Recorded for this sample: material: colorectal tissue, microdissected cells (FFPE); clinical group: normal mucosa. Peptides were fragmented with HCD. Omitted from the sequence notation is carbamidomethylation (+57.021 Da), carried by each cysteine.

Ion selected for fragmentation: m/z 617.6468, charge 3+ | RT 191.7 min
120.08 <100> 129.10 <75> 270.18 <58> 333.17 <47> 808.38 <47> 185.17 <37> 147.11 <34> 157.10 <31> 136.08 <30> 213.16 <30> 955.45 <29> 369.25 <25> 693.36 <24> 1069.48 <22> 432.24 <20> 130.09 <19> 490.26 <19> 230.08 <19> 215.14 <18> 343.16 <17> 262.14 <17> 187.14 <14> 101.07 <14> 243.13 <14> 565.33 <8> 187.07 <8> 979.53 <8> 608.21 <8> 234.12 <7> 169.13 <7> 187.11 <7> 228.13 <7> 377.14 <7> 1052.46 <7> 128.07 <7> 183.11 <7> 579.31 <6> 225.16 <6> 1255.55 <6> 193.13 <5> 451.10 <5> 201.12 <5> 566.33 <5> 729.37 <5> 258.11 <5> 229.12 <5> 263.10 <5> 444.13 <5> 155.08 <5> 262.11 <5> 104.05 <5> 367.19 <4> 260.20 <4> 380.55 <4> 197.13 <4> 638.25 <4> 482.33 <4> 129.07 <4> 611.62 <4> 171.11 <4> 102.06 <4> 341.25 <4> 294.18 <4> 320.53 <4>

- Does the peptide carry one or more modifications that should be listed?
  Modifications to report: none.

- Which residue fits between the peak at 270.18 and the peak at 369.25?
  The difference is 99.07, which corresponds to valine (V), residue mass 99.07.

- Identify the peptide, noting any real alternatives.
  1. GVLVLNDANFDNFVADK 0.99

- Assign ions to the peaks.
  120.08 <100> [imm(F)] 129.10 <75> [a2] 270.18 <58> [b3] 333.17 <47> [y3] 808.38 <47> [y7] 185.17 <37> [int. VL-CO] 147.11 <34> [y1] 157.10 <31> [b2] 136.08 <30> [unknown] 213.16 <30> [int. VL] 955.45 <29> [y8] 369.25 <25> [b4] 693.36 <24> [y6] 1069.48 <22> [y9] 432.24 <20> [y4] 130.09 <19> [y1-NH3] 490.26 <19> [unknown] 230.08 <19> [int. ND] 215.14 <18> [unknown] 343.16 <17> [int. LND] 262.14 <17> [y2] 187.14 <14> [unknown] 101.07 <14> [unknown] 243.13 <14> [unknown] 565.33 <8> [unknown] 187.07 <8> [int. DA] 979.53 <8> [unknown] 608.21 <8> [unknown] 234.12 <7> [int. NF-CO] 169.13 <7> [unknown] 187.11 <7> [unknown] 228.13 <7> [int. LN] 377.14 <7> [int. NFD] 1052.46 <7> [y9-NH3] 128.07 <7> [unknown] 183.11 <7> [unknown] 579.31 <6> [y5] 225.16 <6> [unknown] 1255.55 <6> [y11] 193.13 <5> [unknown] 451.10 <5> [unknown] 201.12 <5> [unknown] 566.33 <5> [unknown] 729.37 <5> [unknown] 258.11 <5> [unknown] 229.12 <5> [unknown] 263.10 <5> [int. FD] 444.13 <5> [unknown] 155.08 <5> [unknown] 262.11 <5> [int. NF] 104.05 <5> [unknown] 367.19 <4> [unknown] 260.20 <4> [unknown] 380.55 <4> [unknown] 197.13 <4> [unknown] 638.25 <4> [unknown] 482.33 <4> [b5] 129.07 <4> [unknown] 611.62 <4> [unknown] 171.11 <4> [int. VA] 102.06 <4> [unknown] 341.25 <4> [a4] 294.18 <4> [unknown] 320.53 <4> [unknown]

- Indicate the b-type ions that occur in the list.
  b2, b3, b4 and b5.